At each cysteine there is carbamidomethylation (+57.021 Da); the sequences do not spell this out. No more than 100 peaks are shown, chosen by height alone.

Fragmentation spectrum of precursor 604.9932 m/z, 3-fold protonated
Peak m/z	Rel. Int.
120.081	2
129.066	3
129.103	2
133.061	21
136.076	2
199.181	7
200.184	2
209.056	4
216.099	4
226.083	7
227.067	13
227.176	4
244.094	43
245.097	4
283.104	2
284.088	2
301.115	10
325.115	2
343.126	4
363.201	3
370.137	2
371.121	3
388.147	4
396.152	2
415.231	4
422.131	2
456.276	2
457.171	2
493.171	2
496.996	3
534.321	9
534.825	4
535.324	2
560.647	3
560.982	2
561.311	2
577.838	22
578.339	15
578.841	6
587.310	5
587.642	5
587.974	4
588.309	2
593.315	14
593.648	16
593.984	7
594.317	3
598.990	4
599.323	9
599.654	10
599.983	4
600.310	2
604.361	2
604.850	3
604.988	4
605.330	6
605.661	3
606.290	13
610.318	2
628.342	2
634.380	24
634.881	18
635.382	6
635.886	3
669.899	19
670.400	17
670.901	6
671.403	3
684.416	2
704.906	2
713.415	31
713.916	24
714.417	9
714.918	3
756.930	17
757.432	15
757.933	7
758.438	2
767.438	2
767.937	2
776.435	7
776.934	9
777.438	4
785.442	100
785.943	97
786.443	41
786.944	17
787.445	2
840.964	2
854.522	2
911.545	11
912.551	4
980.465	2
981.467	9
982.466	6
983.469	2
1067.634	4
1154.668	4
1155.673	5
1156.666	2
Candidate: DQGSSALSGVGGIRLPNGK
Certainty: 0.99
Other possibilities: none in contention
Mods: none
Chemical formula: C75H129N25O27
Theoretical neutral mass: 1811.9490 Da
Precursor mass error: +4.8 ppm
Share of listed intensity explained: 80%
Cleavages seen: 11 of 18
Source protein: DNA-binding protein Ikaros (IKZF1, Q13422)
Position in protein: 98-116
Organism: Homo sapiens
Neutral mass: 1811.958 Da
Order taken from the database: D1-Q2, G9-V10, G12-I13, R14-L15, P16-K19
Labelled peaks: {"129.103": "y1-H2O", "216.099": "a2", "226.083": "b2-H2O", "227.067": "b2-NH3", "244.094": "b2", "245.097": "b2 isotope", "283.104": "b3-H2O", "284.088": "b3-NH3", "301.115": "b3", "370.137": "b4-H2O", "371.121": "b4-NH3", "388.147": "b4", "415.231": "y4", "456.276": "y9^2+", "457.171": "b5-H2O", "534.321": "y11^2+", "534.825": "y11^2+ isotope", "535.324": "y11^2+ 2nd isotope", "577.838": "y12^2+", "578.339": "y12^2+ isotope", "578.841": "y12^2+ 2nd isotope", "598.990": "precursor-H2O^3+", "599.323": "precursor-NH3^3+", "599.654": "precursor-NH3^3+ isotope", "599.983": "precursor-NH3^3+ 2nd isotope", "604.988": "precursor^3+", "634.380": "y13^2+", "634.881": "y13^2+ isotope", "635.382": "y13^2+ 2nd isotope", "635.886": "y13^2+ 3rd isotope", "669.899": "y14^2+", "670.400": "y14^2+ isotope", "670.901": "y14^2+ 2nd isotope", "671.403": "y14^2+ 3rd isotope", "684.416": "y6", "704.906": "y15-NH3^2+", "713.415": "y15^2+", "713.916": "y15^2+ isotope", "714.417": "y15^2+ 2nd isotope", "714.918": "y15^2+ 3rd isotope", "756.930": "y16^2+", "757.432": "y16^2+ isotope", "757.933": "y16^2+ 2nd isotope", "758.438": "y16^2+ 3rd isotope", "776.435": "y17-H2O^2+", "776.934": "y17-NH3^2+", "777.438": "y17-NH3^2+ isotope", "785.442": "y17^2+", "785.943": "y17^2+ isotope", "786.443": "y17^2+ 2nd isotope", "786.944": "y17^2+ 3rd isotope", "840.964": "y18-NH3^2+", "854.522": "y8", "911.545": "y9", "912.551": "y9 isotope", "1067.634": "y11", "1154.668": "y12", "1155.673": "y12 isotope", "1156.666": "y12 2nd isotope"}

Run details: This one is from Homo sapiens. The peptides come from proteins digested with trypsin. Fragmentation: HCD.